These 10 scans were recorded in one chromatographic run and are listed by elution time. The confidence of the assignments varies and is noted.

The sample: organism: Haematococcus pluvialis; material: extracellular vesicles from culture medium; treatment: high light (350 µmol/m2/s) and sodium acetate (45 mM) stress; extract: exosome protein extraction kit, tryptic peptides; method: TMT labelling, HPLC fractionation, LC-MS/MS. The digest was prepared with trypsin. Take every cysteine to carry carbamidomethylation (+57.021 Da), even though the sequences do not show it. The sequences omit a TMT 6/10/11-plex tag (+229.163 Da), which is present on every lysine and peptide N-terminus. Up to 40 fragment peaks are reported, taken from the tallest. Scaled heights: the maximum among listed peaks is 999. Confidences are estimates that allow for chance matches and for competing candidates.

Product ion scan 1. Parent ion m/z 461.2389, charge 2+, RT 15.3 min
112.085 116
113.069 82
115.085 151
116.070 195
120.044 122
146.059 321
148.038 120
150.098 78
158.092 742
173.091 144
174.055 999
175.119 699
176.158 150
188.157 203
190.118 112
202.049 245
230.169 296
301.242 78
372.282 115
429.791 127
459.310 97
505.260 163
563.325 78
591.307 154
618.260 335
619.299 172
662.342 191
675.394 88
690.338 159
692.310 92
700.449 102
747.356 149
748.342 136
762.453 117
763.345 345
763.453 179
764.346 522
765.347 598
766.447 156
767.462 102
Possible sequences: unassigned

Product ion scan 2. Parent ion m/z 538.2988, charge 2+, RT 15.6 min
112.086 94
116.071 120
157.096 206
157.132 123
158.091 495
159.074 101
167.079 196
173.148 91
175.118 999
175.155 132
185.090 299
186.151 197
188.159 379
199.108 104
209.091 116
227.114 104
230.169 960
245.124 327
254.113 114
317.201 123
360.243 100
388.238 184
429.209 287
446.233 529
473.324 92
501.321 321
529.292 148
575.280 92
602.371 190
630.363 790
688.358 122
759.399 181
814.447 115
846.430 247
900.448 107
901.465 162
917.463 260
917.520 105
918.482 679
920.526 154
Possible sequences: {"SALEPSSR": "good"}
Modified residues: only the fixed ones
Theoretical neutral mass: 1074.5872 Da
Cleavages seen: 6 of 7
Protein: 26S proteasome regulatory subunit (HaLaN_14079, A0A699Z5R5)
Stretches of unproven order: P5-S6
Fragment assignments: [(112.09, "imm(R-NH3)"), (157.10, "internal-PS-CO"), (158.09, "y1-NH3+"), (167.08, "internal-PS-H2O"), (175.12, "y1+"), (185.09, "internal-PS"), (230.17, "tag ion"), (245.12, "y2-NH3+"), (317.20, "b1+"), (360.24, "a2+"), (388.24, "b2+"), (429.21, "y4-NH3+"), (446.23, "y4+"), (473.32, "a3+"), (501.32, "b3+"), (529.29, "precursor-H2O++"), (575.28, "y5+"), (602.37, "a4+"), (630.36, "b4+"), (688.36, "y6+"), (759.40, "y7+"), (814.45, "b6+")]

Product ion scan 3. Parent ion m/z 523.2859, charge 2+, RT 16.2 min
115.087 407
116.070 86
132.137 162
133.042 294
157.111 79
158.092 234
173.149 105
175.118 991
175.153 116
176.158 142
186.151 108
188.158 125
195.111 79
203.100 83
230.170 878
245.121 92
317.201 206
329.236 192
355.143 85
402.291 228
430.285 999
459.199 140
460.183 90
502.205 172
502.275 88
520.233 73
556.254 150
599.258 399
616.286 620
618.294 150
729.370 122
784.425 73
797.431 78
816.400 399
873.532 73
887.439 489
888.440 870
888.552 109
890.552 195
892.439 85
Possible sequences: {"SLPPCSR": "tentative"}
Fragment assignments: [(133.04, "imm(C(cam))"), (158.09, "y1-NH3+"), (175.12, "y1+"), (195.11, "internal-PP"), (230.17, "tag ion"), (245.12, "y2-NH3+"), (317.20, "b1+"), (355.14, "internal-PPC"), (402.29, "a2+"), (430.29, "b2+"), (502.21, "y4-NH3+"), (599.26, "y5-NH3+"), (616.29, "y5+"), (729.37, "y6+"), (784.43, "b5+")]

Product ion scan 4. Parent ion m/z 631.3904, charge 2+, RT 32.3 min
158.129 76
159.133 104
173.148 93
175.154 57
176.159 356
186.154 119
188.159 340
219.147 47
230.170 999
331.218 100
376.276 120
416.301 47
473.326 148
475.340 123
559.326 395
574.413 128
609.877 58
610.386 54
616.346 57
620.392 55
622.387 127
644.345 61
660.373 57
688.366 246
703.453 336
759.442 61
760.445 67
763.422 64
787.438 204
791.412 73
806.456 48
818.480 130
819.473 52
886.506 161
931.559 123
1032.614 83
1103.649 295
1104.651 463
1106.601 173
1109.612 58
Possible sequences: {"TLDEVVK": "good"}
Modified residues: only the fixed ones
Theoretical neutral mass: 1260.7695 Da
Cleavages seen: 6 of 6
Protein: Iron-sulfur cluster assembly protein (HaLaN_12355, A0A699Z1V4)
Stretches of unproven order: none
Fragment assignments: [(230.17, "tag ion"), (331.22, "b1+"), (376.28, "y1+"), (416.30, "a2+"), (475.34, "y2+"), (559.33, "b3+"), (574.41, "y3+"), (622.39, "precursor-H2O++"), (660.37, "a4+"), (688.37, "b4+"), (703.45, "y4+"), (759.44, "a5+"), (787.44, "b5+"), (818.48, "y5+"), (886.51, "b6+"), (931.56, "y6+")]
Probably co-isolated: VEGEFPK, charge 2, m/z 632.37; its peaks: y2+ 473.33, y3+ 620.39, b4+ 644.35, b5+ 791.41, y5+ 806.46

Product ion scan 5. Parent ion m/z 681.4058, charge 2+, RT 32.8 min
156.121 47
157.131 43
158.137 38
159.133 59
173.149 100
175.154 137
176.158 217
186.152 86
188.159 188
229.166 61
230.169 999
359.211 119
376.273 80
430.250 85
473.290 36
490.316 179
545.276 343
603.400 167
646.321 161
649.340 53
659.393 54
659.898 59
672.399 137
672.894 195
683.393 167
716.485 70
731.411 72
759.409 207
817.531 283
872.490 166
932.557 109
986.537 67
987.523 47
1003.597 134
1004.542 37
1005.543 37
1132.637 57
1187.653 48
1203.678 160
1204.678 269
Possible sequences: {"AEDTIINK": "tentative", "AEDTINIK": "speculative"}
Fragment assignments (best match): [(230.17, "tag ion"), (376.27, "y1+"), (430.25, "b2+"), (473.29, "y2-NH3+"), (490.32, "y2+"), (545.28, "b3+"), (603.40, "y3+"), (646.32, "b4+"), (672.40, "precursor-H2O++"), (672.89, "precursor-NH3++"), (716.49, "y4+"), (731.41, "a5+"), (759.41, "b5+"), (817.53, "y5+"), (872.49, "b6+"), (932.56, "y6+"), (986.54, "b7+")]

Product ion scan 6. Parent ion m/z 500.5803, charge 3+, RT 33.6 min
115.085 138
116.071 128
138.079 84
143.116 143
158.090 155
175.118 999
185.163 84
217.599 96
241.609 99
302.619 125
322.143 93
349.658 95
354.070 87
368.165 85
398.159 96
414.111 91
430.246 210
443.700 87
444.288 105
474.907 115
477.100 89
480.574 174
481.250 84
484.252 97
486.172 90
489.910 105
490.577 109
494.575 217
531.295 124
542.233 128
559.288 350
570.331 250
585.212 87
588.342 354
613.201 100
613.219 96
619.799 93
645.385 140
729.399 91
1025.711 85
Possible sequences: unknown

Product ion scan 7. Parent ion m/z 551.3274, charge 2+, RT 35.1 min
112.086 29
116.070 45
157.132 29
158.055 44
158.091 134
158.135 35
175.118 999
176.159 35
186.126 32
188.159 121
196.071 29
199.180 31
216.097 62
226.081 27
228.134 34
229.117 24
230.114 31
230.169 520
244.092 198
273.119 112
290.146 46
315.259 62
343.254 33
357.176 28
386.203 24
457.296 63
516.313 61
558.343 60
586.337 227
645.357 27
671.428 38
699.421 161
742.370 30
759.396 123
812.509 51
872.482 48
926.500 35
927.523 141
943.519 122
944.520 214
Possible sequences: {"INEIIDR": "good"}
Modified residues: only the fixed ones
Theoretical neutral mass: 1100.6393 Da
Cleavages seen: 6 of 6
Protein: Qc-SNARE protein, SYP7-family (HaLaN_16317, A0A699Z9N7)
Stretches of unproven order: none
Fragment assignments: [(112.09, "imm(R-NH3)"), (158.09, "y1-NH3+"), (175.12, "y1+"), (216.10, "internal-NE-CO"), (226.08, "internal-NE-H2O"), (229.12, "internal-ID"), (230.17, "tag ion"), (244.09, "internal-NE"), (273.12, "y2-NH3+"), (290.15, "y2+"), (315.26, "a1+"), (343.25, "b1+"), (357.18, "internal-NEI"), (386.20, "y3-NH3+"), (457.30, "b2+"), (516.31, "y4+"), (558.34, "a3+"), (586.34, "b3+"), (645.36, "y5+"), (671.43, "a4+"), (699.42, "b4+"), (742.37, "y6-NH3+"), (759.40, "y6+"), (812.51, "b5+"), (927.52, "b6+")]

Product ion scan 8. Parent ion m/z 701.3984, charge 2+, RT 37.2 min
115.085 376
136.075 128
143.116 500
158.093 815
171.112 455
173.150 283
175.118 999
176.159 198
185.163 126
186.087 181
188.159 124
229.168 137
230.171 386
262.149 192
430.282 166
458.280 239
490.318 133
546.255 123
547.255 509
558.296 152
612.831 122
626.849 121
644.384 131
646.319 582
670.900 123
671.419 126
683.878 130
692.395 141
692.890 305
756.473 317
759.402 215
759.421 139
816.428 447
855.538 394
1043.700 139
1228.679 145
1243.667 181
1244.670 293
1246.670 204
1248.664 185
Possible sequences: {"DSDVIGIQGLR": "fair"}
Fragment assignments: [(143.12, "internal-IG-CO"), (158.09, "y1-NH3+"), (171.11, "internal-IG"), (175.12, "y1+"), (186.09, "internal-QG"), (230.17, "tag ion"), (547.26, "b3+"), (646.32, "b4+"), (692.40, "precursor-H2O++"), (692.89, "precursor-NH3++"), (756.47, "y7+"), (759.40, "b5+"), (816.43, "b6+"), (855.54, "y8+")]

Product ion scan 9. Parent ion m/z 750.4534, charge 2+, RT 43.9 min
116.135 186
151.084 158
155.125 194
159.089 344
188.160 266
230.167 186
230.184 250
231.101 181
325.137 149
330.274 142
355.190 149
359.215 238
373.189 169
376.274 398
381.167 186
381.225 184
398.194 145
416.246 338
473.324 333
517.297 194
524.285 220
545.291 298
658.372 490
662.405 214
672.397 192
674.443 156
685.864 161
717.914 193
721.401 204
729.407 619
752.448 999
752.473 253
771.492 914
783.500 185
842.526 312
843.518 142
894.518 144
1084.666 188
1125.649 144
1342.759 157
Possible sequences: {"WELAPQGIK": "good"}
Modified residues: only the fixed ones
Theoretical neutral mass: 1498.8913 Da
Cleavages seen: 6 of 8
Protein: Uncharacterized protein (HaLaN_05023, A0A699YTU3)
Stretches of unproven order: Q6-I8
Fragment assignments: [(159.09, "imm(W)"), (230.17, "tag ion"), (376.27, "y1+"), (416.25, "b1+"), (517.30, "a2+"), (545.29, "b2+"), (658.37, "b3+"), (674.44, "y4+"), (729.41, "b4+"), (771.49, "y5+"), (842.53, "y6+"), (1084.67, "y8+")]

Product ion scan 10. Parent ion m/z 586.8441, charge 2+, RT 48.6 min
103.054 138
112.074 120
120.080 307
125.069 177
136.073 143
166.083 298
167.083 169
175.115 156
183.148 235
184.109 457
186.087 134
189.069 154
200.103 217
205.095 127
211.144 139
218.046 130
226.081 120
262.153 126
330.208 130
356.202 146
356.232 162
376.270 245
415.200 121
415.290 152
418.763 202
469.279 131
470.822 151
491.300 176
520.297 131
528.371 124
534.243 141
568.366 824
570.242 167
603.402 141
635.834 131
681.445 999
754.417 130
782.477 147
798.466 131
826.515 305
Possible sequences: unassigned